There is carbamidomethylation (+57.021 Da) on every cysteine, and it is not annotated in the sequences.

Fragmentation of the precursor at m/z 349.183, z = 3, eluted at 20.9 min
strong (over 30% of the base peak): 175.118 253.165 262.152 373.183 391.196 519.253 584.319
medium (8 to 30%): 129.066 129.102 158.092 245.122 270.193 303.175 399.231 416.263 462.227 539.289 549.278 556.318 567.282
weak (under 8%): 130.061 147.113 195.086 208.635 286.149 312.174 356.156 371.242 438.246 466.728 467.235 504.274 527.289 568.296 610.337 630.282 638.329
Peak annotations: 175.118 y1 | 262.152 y2 | 391.196 y3 | 462.227 y4 | 519.253 y5 | 466.728 y8++ | 270.193 b2 | 399.231 b3 | 527.289 b4 | 584.319 b5 | 158.092 y1-NH3 | 245.122 y2-NH3 | 373.183 y3-H2O | 630.282 y6-NH3 | 253.165 b2-NH3 | 567.282 b5-NH3 | 638.329 b6-NH3 | 371.242 a3 | 556.318 a5 | 129.066 internal GA | 286.149 internal RE
ID: LREQGAESR
Chance of being right: 99%
Alternatives: none
Mods: none | Theoretical neutral mass: 1044.5312 Da | Intensity explained: 80% | Source protein: Lamina-associated polypeptide 2, isoform beta (Tmpo, Q62733) | Observed mass: 1044.527 Da

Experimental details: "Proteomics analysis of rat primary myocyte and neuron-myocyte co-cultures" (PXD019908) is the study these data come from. The sample is from Rattus norvegicus. Protein digestion was performed with trypsin. The mass spectrometer was Q Exactive.